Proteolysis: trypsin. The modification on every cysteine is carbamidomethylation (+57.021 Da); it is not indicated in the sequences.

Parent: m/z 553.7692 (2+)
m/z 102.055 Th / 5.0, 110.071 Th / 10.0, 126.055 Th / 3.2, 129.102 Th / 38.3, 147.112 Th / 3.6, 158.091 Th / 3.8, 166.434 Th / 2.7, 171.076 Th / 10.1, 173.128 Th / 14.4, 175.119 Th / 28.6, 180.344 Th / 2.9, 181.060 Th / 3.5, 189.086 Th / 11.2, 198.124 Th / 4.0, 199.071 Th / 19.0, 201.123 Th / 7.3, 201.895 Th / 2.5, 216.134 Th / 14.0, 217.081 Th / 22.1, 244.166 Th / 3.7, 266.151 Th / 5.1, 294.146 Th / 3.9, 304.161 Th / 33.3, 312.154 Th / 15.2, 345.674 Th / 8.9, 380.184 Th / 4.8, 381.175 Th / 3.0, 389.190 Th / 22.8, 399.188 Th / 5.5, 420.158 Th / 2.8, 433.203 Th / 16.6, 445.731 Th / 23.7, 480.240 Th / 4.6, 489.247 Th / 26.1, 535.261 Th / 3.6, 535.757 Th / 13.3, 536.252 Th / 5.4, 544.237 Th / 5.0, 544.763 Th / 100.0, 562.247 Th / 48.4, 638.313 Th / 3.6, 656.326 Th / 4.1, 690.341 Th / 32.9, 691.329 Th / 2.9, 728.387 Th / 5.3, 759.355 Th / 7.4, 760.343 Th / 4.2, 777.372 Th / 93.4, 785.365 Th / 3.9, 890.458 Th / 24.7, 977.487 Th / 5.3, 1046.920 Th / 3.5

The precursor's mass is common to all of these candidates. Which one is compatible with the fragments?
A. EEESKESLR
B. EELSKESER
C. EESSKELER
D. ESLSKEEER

Final answer: D, ESLSKEEER.

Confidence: 0.99
Identified fragments: 175.119 is y1, 304.161 is y2, 433.203 is y3, 562.247 is y4, 690.341 is y5, 345.674 is y5^2, 777.372 is y6, 389.190 is y6^2, 890.458 is y7, 445.731 is y7^2, 977.487 is y8, 489.247 is y8^2, 217.081 is b2, 158.091 is y1-NH3, 544.237 is y4-H2O, 759.355 is y6-H2O, 760.343 is y6-NH3, 380.184 is y6-H2O^2, 480.240 is y8-H2O^2, 199.071 is b2-H2O, 312.154 is b3-H2O, 399.188 is b4-H2O, 656.326 is b6-H2O, 785.365 is b7-H2O, 102.055 is a1, 189.086 is a2, 544.763 is precursor-H2O^2, 173.128 is int. SL-CO, 198.124 is int. SK-H2O, 201.123 is int. SL, 216.134 is int. SK